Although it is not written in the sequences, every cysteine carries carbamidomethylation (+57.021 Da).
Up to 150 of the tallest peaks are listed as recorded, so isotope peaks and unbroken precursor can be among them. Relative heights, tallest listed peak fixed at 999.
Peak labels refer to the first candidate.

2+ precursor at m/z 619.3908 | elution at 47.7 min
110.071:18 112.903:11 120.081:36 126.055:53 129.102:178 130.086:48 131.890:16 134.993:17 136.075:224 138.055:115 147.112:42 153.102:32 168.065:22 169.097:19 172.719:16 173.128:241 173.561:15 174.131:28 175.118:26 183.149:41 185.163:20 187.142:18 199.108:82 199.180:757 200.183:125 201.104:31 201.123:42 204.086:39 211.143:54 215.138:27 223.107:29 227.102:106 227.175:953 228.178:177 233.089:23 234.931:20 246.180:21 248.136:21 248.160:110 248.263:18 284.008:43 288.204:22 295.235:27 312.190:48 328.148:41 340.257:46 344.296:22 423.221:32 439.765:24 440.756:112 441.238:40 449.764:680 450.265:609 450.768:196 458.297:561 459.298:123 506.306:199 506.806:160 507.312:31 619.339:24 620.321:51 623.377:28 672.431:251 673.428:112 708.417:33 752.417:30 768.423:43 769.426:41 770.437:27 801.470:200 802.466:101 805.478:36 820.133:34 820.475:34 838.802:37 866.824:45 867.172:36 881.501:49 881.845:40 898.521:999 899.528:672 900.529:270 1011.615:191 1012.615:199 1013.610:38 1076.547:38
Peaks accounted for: y1-H2O 129.102; y1-NH3 130.086; y1 147.112; internal-LP-CO 183.149; internal-TL-CO 187.142; internal-PE-CO 199.108; a2 199.180; a2 isotope 200.183; internal-LP 211.143; internal-TL 215.138; internal-PE 227.102; b2 227.175; b2 isotope 228.178; y2 248.160; internal-TLP 312.190; internal-PET 328.148; b3 340.257; y8-H2O++ 440.756; y8++ 449.764; y8++ isotope 450.265; y8++ 2nd isotope 450.768; y4 458.297; y4 isotope 459.298; y9++ 506.306; y9++ isotope 506.806; y9++ 2nd isotope 507.312; y6 672.431; y7 801.470; y7 isotope 802.466; y8-NH3 881.501; y8 898.521; y8 isotope 899.528; y8 2nd isotope 900.529
Sequence: LILPETLPLTK (confident, 99%)
Chemical formula: C59H104N12O16
Theoretical neutral mass: 1236.7693 Da
Error: -1.8 ppm
Matched intensity: 76%
Cleavages seen: 7 of 10
Protein match: Cyclic AMP-responsive element-binding protein 3 (CREB3, O43889)
Residues: 135-145
Taxon: Homo sapiens

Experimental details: Source species: Homo sapiens. Spectra were acquired by HCD fragmentation.